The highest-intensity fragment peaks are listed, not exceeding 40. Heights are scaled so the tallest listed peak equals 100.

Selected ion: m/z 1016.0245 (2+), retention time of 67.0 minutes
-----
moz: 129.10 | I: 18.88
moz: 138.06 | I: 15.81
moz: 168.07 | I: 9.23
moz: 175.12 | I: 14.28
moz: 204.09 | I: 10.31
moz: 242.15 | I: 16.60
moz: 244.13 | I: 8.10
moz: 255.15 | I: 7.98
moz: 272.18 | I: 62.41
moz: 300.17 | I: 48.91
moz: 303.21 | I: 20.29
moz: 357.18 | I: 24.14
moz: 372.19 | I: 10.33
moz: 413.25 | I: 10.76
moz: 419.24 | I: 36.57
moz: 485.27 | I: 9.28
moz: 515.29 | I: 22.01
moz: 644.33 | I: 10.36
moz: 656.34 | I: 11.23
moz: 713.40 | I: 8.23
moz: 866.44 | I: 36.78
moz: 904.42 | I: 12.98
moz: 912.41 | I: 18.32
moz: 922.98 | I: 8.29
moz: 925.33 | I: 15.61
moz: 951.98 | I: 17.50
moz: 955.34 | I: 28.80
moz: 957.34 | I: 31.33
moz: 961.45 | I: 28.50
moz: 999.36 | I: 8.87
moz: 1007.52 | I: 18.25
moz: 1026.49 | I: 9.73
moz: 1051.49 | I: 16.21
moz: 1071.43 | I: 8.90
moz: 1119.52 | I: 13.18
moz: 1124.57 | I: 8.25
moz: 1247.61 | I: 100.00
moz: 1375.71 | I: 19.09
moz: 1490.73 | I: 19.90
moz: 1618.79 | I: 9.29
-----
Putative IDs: {"WILQDKPVFMEEPDRK": 0.99}
Chemical formula: C93H143N23O26S | Mass error: +2.4 ppm | Bonds covered: 11 of 15
Ions assigned: 1247.61 -> y10; 272.18 -> a2; 300.17 -> b2; 866.44 -> y14++; 357.18 -> internal LQD; 515.29 -> y4; 303.21 -> y2; 1490.73 -> y12; 1375.71 -> y11; 129.10 -> y1-H2O; 1007.52 -> parent-NH3++; 242.15 -> internal LQ; 1051.49 -> y8; 904.42 -> y7; 656.34 -> b5; 413.25 -> b3; 644.33 -> y5; 372.19 -> internal QDK; 1618.79 -> y13; 485.27 -> internal LQDK; 922.98 -> y15++; 244.13 -> internal DK

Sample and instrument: In terms of species, the sample is from Homo sapiens. Conditions of this sample: material: kidney tissue; method: LC-MS/MS, Q Exactive HF. Digestion enzyme: trypsin. For these spectra the fragmentation method was HCD.